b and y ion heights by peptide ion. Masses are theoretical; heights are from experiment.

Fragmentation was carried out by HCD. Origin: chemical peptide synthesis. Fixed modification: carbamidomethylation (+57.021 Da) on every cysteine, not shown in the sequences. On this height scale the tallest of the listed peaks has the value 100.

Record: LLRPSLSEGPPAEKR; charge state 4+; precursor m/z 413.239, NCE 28
Mz 152.111 Int 1 "y2^2+"
Mz 175.119 Int 8 "y1"
Mz 192.142 Int 1 "b3^2+"
Mz 227.175 Int 4 "b2"
Mz 233.138 Int 1 "y6^3+"
Mz 240.668 Int 1 "b4^2+"
Mz 252.150 Int 2 "y4^2+"
Mz 284.184 Int 6 "b5^2+"
Mz 300.677 Int 13 "y5^2+"
Mz 303.214 Int 17 "y2"
Mz 324.170 Int 3 "y9^3+"
Mz 340.726 Int 5 "b6^2+"
Mz 349.203 Int 62 "y6^2+"
Mz 361.865 Int 1 "y10^3+"
Mz 377.714 Int 86 "y7^2+"
Mz 383.277 Int 9 "b3"
Mz 384.242 Int 5 "b7^2+"
Mz 423.226 Int 1 "y12^3+"
Mz 432.257 Int 9 "y3"
Mz 442.235 Int 19 "y8^2+"
Mz 448.764 Int 3 "b8^2+"
Mz 475.260 Int 25 "y13^3+"
Mz 477.274 Int 7 "b9^2+"
Mz 485.751 Int 52 "y9^2+"
Mz 503.294 Int 17 "y4"
Mz 512.955 Int 47 "y14^3+"
Mz 525.801 Int 1 "b10^2+"
Mz 542.293 Int 3 "y10^2+"
Mz 567.361 Int 55 "b5"
Mz 585.809 Int 1 "y11^2+"
Mz 600.346 Int 100 "y5"
Mz 634.336 Int 2 "y12^2+"
Mz 680.445 Int 24 "b6"
Mz 697.399 Int 14 "y6"
Mz 712.386 Int 1 "y13^2+"
Mz 754.421 Int 18 "y7"
Mz 767.477 Int 6 "b7"
Mz 883.463 Int 2 "y8"
Mz 953.541 Int 1 "b9"
Mz 970.495 Int 1 "y9"

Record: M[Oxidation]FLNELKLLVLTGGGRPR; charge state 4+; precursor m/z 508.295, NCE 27
Mz 175.119 Int 2 "y1"
Mz 295.111 Int 10 "b2"
Mz 304.851 Int 4 "y9^3+"
Mz 350.696 Int 16 "y7^2+"
Mz 407.238 Int 35 "y8^2+"
Mz 408.195 Int 7 "b3"
Mz 422.938 Int 12 "y12^3+"
Mz 446.733 Int 3 "b7^2+"
Mz 456.772 Int 75 "y9^2+"
Mz 460.633 Int 22 "y13^3+"
Mz 503.276 Int 11 "b8^2+"
Mz 513.314 Int 53 "y10^2+"
Mz 541.662 Int 38 "y15^3+"
Mz 569.856 Int 63 "y11^2+"
Mz 579.356 Int 100 "y16^3+"
Mz 628.379 Int 38 "y17^3+"
Mz 633.904 Int 12 "y12^2+"
Mz 811.989 Int 5 "y15^2+"

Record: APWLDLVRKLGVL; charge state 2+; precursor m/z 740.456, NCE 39
Mz 132.102 Int 6 "y1"
Mz 169.097 Int 80 "b2"
Mz 231.170 Int 5 "y2"
Mz 355.176 Int 53 "b3"
Mz 392.774 Int 1 "y7^2+"
Mz 449.316 Int 2 "y8^2+"
Mz 468.261 Int 9 "b4"
Mz 506.829 Int 2 "y9^2+"
Mz 529.371 Int 11 "y5"
Mz 563.371 Int 4 "y10^2+"
Mz 583.287 Int 7 "b5"
Mz 596.864 Int 4 "b10^2+"
Mz 625.374 Int 8 "b11^2+"
Mz 656.411 Int 8 "y11^2+"
Mz 674.909 Int 1 "b12^2+"
Mz 685.472 Int 18 "y6"
Mz 696.372 Int 1 "b6"
Mz 704.937 Int 11 "y12^2+"
Mz 784.540 Int 30 "y7"
Mz 897.624 Int 62 "y8"
Mz 951.541 Int 1 "b8"
Mz 1012.651 Int 100 "y9"
Mz 1079.636 Int 5 "b9"
Mz 1125.735 Int 89 "y10"
Mz 1249.742 Int 2 "b11"
Mz 1311.815 Int 63 "y11"
Mz 1408.867 Int 3 "y12"

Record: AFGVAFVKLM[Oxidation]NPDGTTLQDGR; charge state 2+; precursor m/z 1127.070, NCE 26
Mz 175.119 Int 5 "y1"
Mz 232.140 Int 72 "y2"
Mz 347.167 Int 17 "y3"
Mz 375.203 Int 9 "b4"
Mz 446.240 Int 6 "b5"
Mz 475.226 Int 15 "y4"
Mz 593.308 Int 28 "b6"
Mz 689.358 Int 7 "y6"
Mz 692.377 Int 35 "b7"
Mz 781.386 Int 24 "y14^2+"
Mz 820.472 Int 17 "b8"
Mz 830.920 Int 18 "y15^2+"
Mz 847.427 Int 100 "y8"
Mz 904.454 Int 23 "y16^2+"
Mz 933.556 Int 36 "b9"
Mz 939.973 Int 35 "y17^2+"
Mz 1018.018 Int 14 "y19^2+"
Mz 1059.506 Int 68 "y10"
Mz 1080.591 Int 24 "b10"
Mz 1173.549 Int 37 "y11"
Mz 1194.634 Int 35 "b11"
Mz 1320.585 Int 28 "y12"
Mz 1406.714 Int 43 "b13"
Mz 1433.669 Int 35 "y13"
Mz 1561.764 Int 27 "y14"

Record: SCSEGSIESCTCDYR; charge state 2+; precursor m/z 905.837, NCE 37
Mz 175.119 Int 16 "y1"
Mz 248.070 Int 29 "b2"
Mz 335.102 Int 7 "b3"
Mz 338.182 Int 100 "y2"
Mz 453.209 Int 5 "y3"
Mz 464.145 Int 2 "b4"
Mz 613.240 Int 7 "y4"
Mz 714.288 Int 11 "y5"
Mz 874.318 Int 11 "y6"
Mz 961.350 Int 49 "y7"
Mz 1090.393 Int 50 "y8"
Mz 1203.477 Int 25 "y9"
Mz 1290.509 Int 14 "y10"
Mz 1347.530 Int 34 "y11"
Mz 1476.573 Int 8 "y12"
Mz 1563.605 Int 14 "y13"

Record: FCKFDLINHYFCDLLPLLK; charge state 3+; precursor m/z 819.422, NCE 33
Mz 147.113 Int 22 "y1"
Mz 260.197 Int 31 "y2"
Mz 308.106 Int 38 "b2"
Mz 373.281 Int 8 "y3"
Mz 470.334 Int 100 "y4"
Mz 583.270 Int 8 "b4"
Mz 583.418 Int 5 "y5"
Mz 588.287 Int 6 "b9^2+"
Mz 696.502 Int 6 "y6"
Mz 698.297 Int 6 "b5"
Mz 743.353 Int 7 "b11^2+"
Mz 811.381 Int 10 "b6"
Mz 879.984 Int 11 "y14^2+"
Mz 924.465 Int 12 "b7"
Mz 971.559 Int 13 "y8"
Mz 1038.508 Int 11 "b8"
Mz 1075.079 Int 7 "y17^2+"
Mz 1118.628 Int 20 "y9"
Mz 1281.691 Int 10 "y10"